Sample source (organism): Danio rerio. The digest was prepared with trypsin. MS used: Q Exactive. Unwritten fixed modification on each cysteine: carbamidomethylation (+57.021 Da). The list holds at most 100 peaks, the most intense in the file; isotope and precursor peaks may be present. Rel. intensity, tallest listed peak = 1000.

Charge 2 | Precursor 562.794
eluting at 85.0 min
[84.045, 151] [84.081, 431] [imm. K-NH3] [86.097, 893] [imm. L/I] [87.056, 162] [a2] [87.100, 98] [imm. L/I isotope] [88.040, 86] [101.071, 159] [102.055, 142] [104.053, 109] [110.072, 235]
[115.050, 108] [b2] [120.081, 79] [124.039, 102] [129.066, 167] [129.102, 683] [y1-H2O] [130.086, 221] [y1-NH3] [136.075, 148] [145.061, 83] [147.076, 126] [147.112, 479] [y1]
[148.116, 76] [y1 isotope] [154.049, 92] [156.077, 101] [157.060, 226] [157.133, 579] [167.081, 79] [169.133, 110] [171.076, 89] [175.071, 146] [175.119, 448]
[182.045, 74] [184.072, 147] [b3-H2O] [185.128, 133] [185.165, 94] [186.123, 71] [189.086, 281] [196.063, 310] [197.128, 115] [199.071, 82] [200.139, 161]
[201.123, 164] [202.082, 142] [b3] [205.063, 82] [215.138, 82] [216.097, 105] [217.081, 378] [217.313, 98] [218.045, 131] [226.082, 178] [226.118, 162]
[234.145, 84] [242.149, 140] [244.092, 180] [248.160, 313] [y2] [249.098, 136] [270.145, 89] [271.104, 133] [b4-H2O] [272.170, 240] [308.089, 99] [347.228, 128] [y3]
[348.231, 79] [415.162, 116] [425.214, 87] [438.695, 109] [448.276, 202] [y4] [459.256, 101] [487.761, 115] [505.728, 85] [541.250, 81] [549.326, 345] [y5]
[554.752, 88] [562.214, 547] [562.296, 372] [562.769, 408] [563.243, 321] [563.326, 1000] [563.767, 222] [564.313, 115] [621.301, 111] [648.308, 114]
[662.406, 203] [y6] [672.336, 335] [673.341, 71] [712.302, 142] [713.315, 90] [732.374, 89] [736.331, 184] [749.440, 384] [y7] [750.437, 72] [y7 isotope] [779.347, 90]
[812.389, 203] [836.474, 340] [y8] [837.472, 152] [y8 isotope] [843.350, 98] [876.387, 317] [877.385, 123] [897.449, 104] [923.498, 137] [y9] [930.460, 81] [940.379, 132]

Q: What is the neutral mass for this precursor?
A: Result 1123.573 Da; calc: (m/z − 1.00728) × 2.

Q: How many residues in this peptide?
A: 12 amino acid residues.

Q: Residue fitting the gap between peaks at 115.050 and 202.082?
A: The step is 87.032; serine (S) has residue mass 87.032 and matches it.

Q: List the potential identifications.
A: GGSSSSLTTVTK 0.99

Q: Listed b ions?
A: b2 and b3.

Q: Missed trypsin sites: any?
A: No missed cleavages.

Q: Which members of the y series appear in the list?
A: y1, y2, y3, y4, y5, y6, y7, y8 and y9.